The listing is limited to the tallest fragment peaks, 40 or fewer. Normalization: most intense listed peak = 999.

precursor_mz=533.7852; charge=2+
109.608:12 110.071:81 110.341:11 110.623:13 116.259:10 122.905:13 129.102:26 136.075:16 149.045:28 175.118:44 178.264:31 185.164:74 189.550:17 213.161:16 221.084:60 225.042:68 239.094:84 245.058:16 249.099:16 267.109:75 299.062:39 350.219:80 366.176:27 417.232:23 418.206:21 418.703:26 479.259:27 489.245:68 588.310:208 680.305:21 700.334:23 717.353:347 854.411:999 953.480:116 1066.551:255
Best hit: IVHEVANER
Assignment confidence: 0.99
Mods: none
Monoisotopic mass: 1065.5567 Da
Error: -0.8 ppm
Explained intensity: 75%
Backbone bonds with an ion: 7 of 8
Organism: Drosophila melanogaster
Precursor neutral mass: 1065.556 Da
Fragment annotation: [(854.41, "y7"), (717.35, "y6"), (588.31, "y5"), (953.48, "y8"), (110.07, "immonium H"), (350.22, "b3"), (267.11, "HE internal"), (185.16, "a2"), (489.25, "y4"), (175.12, "y1"), (479.26, "b4"), (366.18, "VHE internal"), (418.70, "y7-18^2"), (700.33, "y6-17"), (418.21, "y3"), (249.10, "HE-18 internal"), (213.16, "b2")]

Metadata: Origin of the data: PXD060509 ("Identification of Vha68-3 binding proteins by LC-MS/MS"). The sample was obtained from Drosophila melanogaster. Sample conditions: strain: S2 cell line; material: cells; extract: anti-HA immunoprecipitate, in-gel digest. Proteolysis: trypsin. The mass spectrometer used for acquisition was Orbitrap Fusion Lumos. Processing: isotope clusters collapsed and converted to charge 1; other peaks left as measured.